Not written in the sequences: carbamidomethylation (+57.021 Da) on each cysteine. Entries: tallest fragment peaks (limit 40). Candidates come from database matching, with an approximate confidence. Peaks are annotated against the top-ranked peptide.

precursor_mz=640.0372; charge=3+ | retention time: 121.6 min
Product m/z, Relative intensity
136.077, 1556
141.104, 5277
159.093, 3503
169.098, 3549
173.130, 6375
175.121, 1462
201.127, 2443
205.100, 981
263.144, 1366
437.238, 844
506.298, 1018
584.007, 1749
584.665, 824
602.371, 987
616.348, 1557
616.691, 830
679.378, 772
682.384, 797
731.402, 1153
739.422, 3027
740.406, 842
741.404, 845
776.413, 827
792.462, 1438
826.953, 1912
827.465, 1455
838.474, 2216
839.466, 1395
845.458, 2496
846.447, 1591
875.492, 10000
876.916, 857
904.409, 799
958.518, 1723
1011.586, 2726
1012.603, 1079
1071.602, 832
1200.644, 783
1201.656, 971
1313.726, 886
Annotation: 141.104 a2 | 169.098 b2 | 175.121 y1 | 437.238 int. PPEL | 602.371 y5 | 616.348 y16 3+ | 731.402 y6 | 826.953 y14 2+ | 845.458 y7 | 875.492 y15 2+ | 958.518 y8 | 1071.602 y9 | 1200.644 y10 | 1201.656 y10 iso1 | 1313.726 y11
Best candidate: APPPELLEIINEDIAKR [99%]
Calculated mass: 1917.0571 Da; Share of listed intensity explained: 45%; Bonds covered: 11 of 16; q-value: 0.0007; Neutral mass: 1917.090 Da; Order not fixed by the main ion series: P4-L6, D13-K16

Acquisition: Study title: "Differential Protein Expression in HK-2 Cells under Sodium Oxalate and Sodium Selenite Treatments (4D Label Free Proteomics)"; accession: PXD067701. Sample from Homo sapiens. The sample: strain: HK-2; material: cells. Proteolytic enzyme: trypsin. Precursors were fragmented using HCD; instrument: Q Exactive.